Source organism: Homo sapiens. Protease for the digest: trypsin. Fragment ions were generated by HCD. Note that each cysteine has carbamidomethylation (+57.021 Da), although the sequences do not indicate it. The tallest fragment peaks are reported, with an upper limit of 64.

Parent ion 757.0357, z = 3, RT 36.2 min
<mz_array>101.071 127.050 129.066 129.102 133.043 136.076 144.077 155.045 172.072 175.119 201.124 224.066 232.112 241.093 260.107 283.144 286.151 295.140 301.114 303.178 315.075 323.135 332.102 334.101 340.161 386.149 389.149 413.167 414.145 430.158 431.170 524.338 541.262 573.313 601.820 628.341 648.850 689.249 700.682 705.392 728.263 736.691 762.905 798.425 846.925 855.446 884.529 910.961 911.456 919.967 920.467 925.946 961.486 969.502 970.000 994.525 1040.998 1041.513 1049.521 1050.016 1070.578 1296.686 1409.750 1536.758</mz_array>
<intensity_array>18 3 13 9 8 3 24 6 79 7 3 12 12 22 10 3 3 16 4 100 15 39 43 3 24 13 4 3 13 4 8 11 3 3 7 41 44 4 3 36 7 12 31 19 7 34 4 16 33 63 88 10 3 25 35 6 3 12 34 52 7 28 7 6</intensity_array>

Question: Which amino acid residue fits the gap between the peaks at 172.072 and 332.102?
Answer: The observed gap, 160.030, agrees with the residue mass of cysteine (C) with carbamidomethylation, 160.031.

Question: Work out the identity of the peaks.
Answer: 175.119 = y1, 303.178 = y2, 628.341 = y5, 884.529 = y7, 1296.686 = y11, 648.850 = y11^2, 705.392 = y12^2, 762.905 = y13^2, 798.425 = y14^2, 855.446 = y15^2, 919.967 = y16^2, 969.502 = y17^2, 1049.521 = y18^2, 172.072 = b1, 332.102 = b2, 431.170 = b3, 286.151 = y2-17, 846.925 = y15-17^2, 910.961 = y16-18^2, 911.456 = y16-17^2, 1040.998 = y18-17^2, 315.075 = b2-17, 414.145 = b3-17, 728.263 = b6-17, 144.077 = a1, 232.112 = int CV-28, 260.107 = int CV, 301.114 = int NAD, 389.149 = int CVE, 413.167 = int PEGE, 430.158 = int ENAD, 541.262 = int PEGEK, 101.071 = imm(Q), 133.043 = imm(C(cam)), 920.467 = y16^2 M+1, 970.000 = y17^2 M+1, 1050.016 = y18^2 M+1

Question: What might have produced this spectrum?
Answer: [Carbamyl]-QCVENADLPEGEKKPIDQR 0.99

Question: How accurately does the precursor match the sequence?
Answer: Calc. m/z 757.0341, error +2.1 ppm.

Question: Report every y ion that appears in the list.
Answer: y1, y2, y5, y7, y11, y12, y13, y14, y15, y16, y17 and y18.

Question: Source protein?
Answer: 26S proteasome non-ATPase regulatory subunit 1 (PSMD1, Q99460), residues 111 to 129.